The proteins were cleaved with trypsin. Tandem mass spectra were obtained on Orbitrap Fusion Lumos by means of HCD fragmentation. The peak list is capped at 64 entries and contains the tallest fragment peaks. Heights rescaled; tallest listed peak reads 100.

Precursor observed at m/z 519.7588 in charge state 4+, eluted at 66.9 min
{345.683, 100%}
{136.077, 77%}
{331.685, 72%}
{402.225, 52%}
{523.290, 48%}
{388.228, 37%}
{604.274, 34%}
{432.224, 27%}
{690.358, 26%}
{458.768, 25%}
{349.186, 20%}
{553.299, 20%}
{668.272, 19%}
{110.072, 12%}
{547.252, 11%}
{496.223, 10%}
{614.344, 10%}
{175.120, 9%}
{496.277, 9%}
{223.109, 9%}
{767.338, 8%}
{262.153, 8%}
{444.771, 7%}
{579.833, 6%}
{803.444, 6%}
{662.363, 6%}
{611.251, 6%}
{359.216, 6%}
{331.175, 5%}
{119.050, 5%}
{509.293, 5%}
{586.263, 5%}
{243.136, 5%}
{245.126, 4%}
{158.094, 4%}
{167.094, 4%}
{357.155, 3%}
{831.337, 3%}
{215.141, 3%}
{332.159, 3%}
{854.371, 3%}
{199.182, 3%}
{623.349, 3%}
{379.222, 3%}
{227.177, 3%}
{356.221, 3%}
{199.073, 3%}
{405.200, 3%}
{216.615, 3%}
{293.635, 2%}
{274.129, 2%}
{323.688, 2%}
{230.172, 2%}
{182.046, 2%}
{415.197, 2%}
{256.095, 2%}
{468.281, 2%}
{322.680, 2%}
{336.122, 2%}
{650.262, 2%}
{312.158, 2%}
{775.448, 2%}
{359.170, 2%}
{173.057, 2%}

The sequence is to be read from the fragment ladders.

With a charge of 4+, the precursor at m/z 519.7588 amounts to 2075.006 Da as a neutral molecule.

From a start of water plus a proton (19.018), the y ions read from the C-terminal end:
y1 175.120: +156.102 = R
y2 262.153: +87.033 = S
y3 349.186: +87.033 = S
y4 496.223: +147.037 = M(+15.99)
y5 611.251: +115.028 = D
y6 668.272: +57.021 = G
y7 831.337: +163.065 = Y
The last y ion falls 1244.68 short of MH+, which corresponds to an unresolved gap

Beginning at a proton (1.007), read the b ions from the N-terminus:
b1 359.216: +358.209 = E with the terminal +229.16
b2 496.277: +137.061 = H
b3 553.299: +57.022 = G
b4 690.358: +137.059 = H
b5 803.444: +113.086 = L/I

From b 803.444, y 831.337 and the neutral mass: 442.24 = an unresolved gap

Result: [TMT6plex]-EHGHL(442.24 Da)YGDM[Oxidation]SSR, incomplete where a mass is shown. Mass does not tell L from I, so L stands for either.

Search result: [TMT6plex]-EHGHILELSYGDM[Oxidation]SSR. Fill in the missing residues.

442.24 Da is LELS, whose residues add up to 442.243.
The whole peptide comes to 2074.994 Da, against 2075.006 measured.

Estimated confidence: near certain
Annotation: 175.120 y1 +R; 262.153 y2 +S; 349.186 y3 +S; 496.223 y4 +M[Oxidation]; 611.251 y5 +D; 668.272 y6 +G; 831.337 y7 +Y; 359.216 b1 +[TMT6plex]-E; 496.277 b2 +H; 553.299 b3 +G; 690.358 b4 +H; 345.683 b4²⁺; 803.444 b5 +I; 402.225 b5²⁺; 458.768 b6²⁺ +L; 523.290 b7²⁺ +E; 579.833 b8²⁺ +L; 623.349 b9²⁺ +S; 158.094 y1-NH3; 245.126 y2-NH3; 331.175 y3-H2O; 332.159 y3-NH3; 432.224 y4-CH4SO; 547.252 y5-CH4SO; 604.274 y6-CH4SO; 650.262 y6-H2O; 767.338 y7-CH4SO; 854.371 y8-CH4SO; 614.344 b9-H2O²⁺; 468.281 a2; 662.363 a4; 775.448 a5; 173.057 int GD; 199.182 int IL-CO; 215.141 int LE-CO; 227.177 int IL; 243.136 int LE; 336.122 int YGD; 356.221 int ILE; 110.072 H immonium; 136.077 Y immonium; 230.172 tag ion